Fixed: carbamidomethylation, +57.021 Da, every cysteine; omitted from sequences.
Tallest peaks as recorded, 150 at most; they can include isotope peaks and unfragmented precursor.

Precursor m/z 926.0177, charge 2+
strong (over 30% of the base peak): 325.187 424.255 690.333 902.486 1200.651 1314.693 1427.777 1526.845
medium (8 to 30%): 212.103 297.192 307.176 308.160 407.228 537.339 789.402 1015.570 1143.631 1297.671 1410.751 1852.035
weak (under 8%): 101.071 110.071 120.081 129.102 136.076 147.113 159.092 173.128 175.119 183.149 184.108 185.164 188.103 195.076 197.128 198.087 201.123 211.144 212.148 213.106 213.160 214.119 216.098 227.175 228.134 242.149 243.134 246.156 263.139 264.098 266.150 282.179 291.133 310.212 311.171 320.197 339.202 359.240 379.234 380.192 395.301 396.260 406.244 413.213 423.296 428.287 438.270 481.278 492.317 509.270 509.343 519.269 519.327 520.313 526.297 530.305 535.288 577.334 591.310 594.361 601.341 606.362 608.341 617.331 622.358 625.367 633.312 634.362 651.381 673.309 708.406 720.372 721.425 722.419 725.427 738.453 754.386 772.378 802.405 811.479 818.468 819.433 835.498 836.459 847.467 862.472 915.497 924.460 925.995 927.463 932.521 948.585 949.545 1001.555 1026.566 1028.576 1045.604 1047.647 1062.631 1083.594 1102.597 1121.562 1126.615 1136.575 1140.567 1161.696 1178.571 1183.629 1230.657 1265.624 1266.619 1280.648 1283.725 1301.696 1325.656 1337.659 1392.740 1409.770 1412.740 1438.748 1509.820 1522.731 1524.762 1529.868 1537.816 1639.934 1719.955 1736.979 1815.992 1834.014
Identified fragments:
101.07: imm Q
175.12: y1
183.15: PL-CO internal
184.11: a2
185.16: LV-CO internal
195.08: b2-NH3
211.14: PL internal
212.10: b2
212.15: PL internal 13C
213.11: b2 13C
213.16: LV internal
227.18: LL internal
228.13: LN internal
242.15: QL internal
246.16: y2
297.19: a3
307.18: b3-H2O
308.16: b3-NH3
310.21: PLV internal
325.19: b3
359.24: y3
396.26: a4
406.24: b4-H2O
407.23: b4-NH3
413.21: LNGQ internal
423.30: PLVL internal
424.26: b4
509.34: a5
519.27: y4
519.33: b5-H2O
520.31: b5-NH3
537.34: b5
594.36: PLVLNG internal
633.31: y5
634.36: b6-NH3
651.38: b6
673.31: y6-NH3
690.33: y6
708.41: b7
772.38: y7-NH3
789.40: y7
819.43: b8-NH3
836.46: b8
902.49: y8
932.52: b9-NH3
949.55: b9
1015.57: y9
1045.60: b10-NH3
1062.63: b10
1143.63: y10
1161.70: b11
1183.63: y11-NH3
1200.65: y11
1297.67: y12-NH3
1314.69: y12
1410.75: y13-NH3
1427.78: y13
1509.82: y14-NH3
1526.85: y14
1639.93: y15
1719.96: y16-NH3
1736.98: y16
Top candidate: NPLVLNGQLLVGNCLAR
Est. probability: 0.99
Formula: C80H139N25O23S; Theoretical neutral mass: 1850.0196 Da; Error: +0.7 ppm; Matched intensity: 86%; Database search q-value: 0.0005; Measured neutral mass: 1850.021 Da; Residues whose order the peaks leave open: none

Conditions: The sample derives from Nicotiana benthamiana. Experimental condition: material: leaf nuclear fractions and isolated Cajal bodies; extract: fluorescence-activated sorted nuclei and particles, crosslink reversed; method: label-free, Orbitrap Exploris 480, top20 HCD; pooled peak list. Enzyme used for proteolysis: trypsin. Fragment m/z values are singly charged equivalents where a charge could be assigned, and as recorded otherwise.